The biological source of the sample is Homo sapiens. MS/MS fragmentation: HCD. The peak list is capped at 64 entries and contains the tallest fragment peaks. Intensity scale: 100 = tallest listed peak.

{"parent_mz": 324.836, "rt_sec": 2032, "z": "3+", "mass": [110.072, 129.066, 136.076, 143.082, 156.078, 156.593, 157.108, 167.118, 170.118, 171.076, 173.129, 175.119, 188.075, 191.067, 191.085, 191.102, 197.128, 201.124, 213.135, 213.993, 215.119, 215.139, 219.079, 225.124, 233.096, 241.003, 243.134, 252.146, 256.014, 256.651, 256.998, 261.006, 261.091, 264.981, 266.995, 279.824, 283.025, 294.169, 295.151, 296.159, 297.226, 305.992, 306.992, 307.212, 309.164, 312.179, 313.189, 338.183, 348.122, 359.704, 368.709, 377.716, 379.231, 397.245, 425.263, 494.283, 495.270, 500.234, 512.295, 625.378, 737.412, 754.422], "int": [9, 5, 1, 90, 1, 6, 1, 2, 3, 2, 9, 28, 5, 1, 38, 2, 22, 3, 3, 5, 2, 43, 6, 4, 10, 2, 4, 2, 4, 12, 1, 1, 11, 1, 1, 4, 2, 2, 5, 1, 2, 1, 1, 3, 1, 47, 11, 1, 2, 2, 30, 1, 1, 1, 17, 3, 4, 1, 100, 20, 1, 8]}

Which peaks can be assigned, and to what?
175.12 y1, 312.18 y2, 156.59 y2^2, 425.26 y3, 213.14 y3^2, 512.30 y4, 256.65 y4^2, 625.38 y5, 754.42 y6, 377.72 y6^2, 252.15 y6^3, 219.08 b2, 348.12 b3, 157.11 y1-H2O, 294.17 y2-H2O, 295.15 y2-NH3, 494.28 y4-H2O, 495.27 y4-NH3, 368.71 y6-H2O^2, 191.09 a2, 173.13 internal-IS-CO, 201.12 internal-IS, 215.14 internal-EI-CO, 225.12 internal-EI-H2O, 233.10 internal-ME-CO, 243.13 internal-EI, 261.09 internal-ME, 338.18 internal-SIH, 110.07 imm. H

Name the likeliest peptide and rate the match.
* SMEISIHR [0.99]